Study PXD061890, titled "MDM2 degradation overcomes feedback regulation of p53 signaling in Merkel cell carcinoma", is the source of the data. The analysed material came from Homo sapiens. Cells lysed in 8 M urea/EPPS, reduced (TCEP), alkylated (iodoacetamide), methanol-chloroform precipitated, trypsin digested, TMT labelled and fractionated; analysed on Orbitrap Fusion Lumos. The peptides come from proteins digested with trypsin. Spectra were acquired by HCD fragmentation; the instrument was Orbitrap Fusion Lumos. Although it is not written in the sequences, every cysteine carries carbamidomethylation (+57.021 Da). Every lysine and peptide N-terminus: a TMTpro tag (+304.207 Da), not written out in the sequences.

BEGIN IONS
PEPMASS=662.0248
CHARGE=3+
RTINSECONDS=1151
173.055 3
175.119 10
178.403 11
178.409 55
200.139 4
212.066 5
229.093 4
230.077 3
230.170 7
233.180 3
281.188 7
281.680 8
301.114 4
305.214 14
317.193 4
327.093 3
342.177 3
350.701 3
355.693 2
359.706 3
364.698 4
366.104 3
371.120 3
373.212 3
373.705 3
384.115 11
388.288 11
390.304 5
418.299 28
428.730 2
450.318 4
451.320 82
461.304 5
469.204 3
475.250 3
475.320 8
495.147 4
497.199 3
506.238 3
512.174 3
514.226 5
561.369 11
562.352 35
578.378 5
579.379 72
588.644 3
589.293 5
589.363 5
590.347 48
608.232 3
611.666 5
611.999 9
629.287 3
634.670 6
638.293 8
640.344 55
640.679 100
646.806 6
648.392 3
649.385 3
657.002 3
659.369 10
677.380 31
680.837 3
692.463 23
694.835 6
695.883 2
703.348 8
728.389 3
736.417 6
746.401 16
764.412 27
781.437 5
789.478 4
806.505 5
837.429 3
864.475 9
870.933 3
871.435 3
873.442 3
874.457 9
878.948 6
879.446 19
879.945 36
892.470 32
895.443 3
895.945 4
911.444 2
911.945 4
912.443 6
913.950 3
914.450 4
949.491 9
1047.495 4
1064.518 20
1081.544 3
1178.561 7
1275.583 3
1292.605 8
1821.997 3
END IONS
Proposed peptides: {"IGDSSQGDNNLQK": "99%"}
PTMs: only the fixed ones
Formula: C70[13C]14H140N20[15N]4O30
Error: +0.4 ppm
Intensity explained: 50%
Bonds covered: 12 of 12
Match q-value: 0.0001
Measured neutral mass: 1983.053 Da
Ions assigned:
173.055: internal GD
229.093: internal NN
230.077: internal DN
281.680: y2-NH3²⁺
301.114: internal QGD
305.214: intact tag
342.177: internal NNL
390.304: a1
418.299: b1
451.320: y1
475.320: b2
561.369: y2-H2O
562.352: a3
579.379: y2
590.347: b3
649.385: a4
659.369: b4-H2O
677.380: b4
692.463: y3
736.417: a5
746.401: b5-H2O
764.412: b5
789.478: y4-NH3
806.505: y4
864.475: a6
874.457: b6-H2O
892.470: b6
949.491: b7
1047.495: b8-NH3
1064.518: b8
1178.561: b9
1275.583: b10-NH3
1292.605: b10